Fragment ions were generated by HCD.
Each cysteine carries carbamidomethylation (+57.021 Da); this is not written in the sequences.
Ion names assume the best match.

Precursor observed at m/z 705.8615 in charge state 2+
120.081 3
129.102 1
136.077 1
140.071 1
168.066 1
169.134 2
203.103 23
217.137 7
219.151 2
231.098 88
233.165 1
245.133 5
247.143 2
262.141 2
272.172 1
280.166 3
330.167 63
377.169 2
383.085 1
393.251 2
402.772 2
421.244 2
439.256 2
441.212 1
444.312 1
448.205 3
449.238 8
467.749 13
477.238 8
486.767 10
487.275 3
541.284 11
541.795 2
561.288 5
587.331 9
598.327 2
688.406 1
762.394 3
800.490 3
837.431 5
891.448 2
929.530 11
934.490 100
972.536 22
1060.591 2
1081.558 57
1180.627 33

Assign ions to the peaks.
y2+ = 262.141, y3+ = 377.169, y4+ = 448.205, y5+ = 561.288, y7+ = 837.431, y8+ = 934.490, y8++ = 467.749, y9+ = 1081.558, y9++ = 541.284, y10+ = 1180.627, b2+ = 231.098, b3+ = 330.167, b4+ = 477.238, y1-H2O+ = 129.102, a2+ = 203.103, a4+ = 449.238, int(VF-CO) = 219.151, int(VF) = 247.143, immonium F = 120.081, immonium Y = 136.077

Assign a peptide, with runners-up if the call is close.
TEVFPYILADDK
ID confidence: secure, 99%

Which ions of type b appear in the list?
b2, b3 and b4.

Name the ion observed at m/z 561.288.
m/z 561.288 is identified as y5+, representing the last 5 residues (LADDK), charge 1+.

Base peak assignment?
m/z 934.490: y8+, the last 8 residues (PYILADDK), charge 1+.

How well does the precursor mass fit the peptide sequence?
The error is +0.4 ppm, given a calculated m/z of 705.8612.